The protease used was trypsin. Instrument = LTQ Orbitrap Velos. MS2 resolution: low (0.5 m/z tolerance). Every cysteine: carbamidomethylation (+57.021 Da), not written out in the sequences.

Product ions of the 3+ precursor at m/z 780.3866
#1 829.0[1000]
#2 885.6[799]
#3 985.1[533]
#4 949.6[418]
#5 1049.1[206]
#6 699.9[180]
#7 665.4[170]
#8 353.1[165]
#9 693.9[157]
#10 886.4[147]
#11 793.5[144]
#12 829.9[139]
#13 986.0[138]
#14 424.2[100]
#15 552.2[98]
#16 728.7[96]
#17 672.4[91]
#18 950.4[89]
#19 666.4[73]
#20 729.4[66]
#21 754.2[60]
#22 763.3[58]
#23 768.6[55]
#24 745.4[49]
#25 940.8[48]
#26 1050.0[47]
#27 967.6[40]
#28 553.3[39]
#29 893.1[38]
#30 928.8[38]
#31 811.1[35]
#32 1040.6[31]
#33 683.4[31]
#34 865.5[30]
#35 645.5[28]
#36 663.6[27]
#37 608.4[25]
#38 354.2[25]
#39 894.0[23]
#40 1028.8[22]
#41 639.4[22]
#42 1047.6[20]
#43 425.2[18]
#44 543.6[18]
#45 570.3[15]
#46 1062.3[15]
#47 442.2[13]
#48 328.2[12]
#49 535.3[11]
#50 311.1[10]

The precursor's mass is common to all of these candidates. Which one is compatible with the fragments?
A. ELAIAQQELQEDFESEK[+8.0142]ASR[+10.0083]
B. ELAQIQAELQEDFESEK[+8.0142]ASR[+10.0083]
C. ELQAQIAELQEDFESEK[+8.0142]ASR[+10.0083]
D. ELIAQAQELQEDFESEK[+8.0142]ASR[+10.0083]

C

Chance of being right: 99%
Fragment matches:
y11^2: 672.4
y12^2 +L: 728.7
y13^2 +E: 793.5
y14^2 +A: 829.0
y15^2 +I: 885.6
y16^2 +Q: 949.6
y17^2 +A: 985.1
y18^2 +Q: 1049.1
y18^3: 699.9
b4: 442.2
b5 +Q: 570.3
b6 +I: 683.4
b7 +A: 754.2
y18-H2O^3: 693.9
b3-H2O: 353.1
b4-H2O: 424.2
b5-H2O: 552.2
b6-H2O: 665.4
b8-H2O: 865.5
b4-H2O isotope: 425.2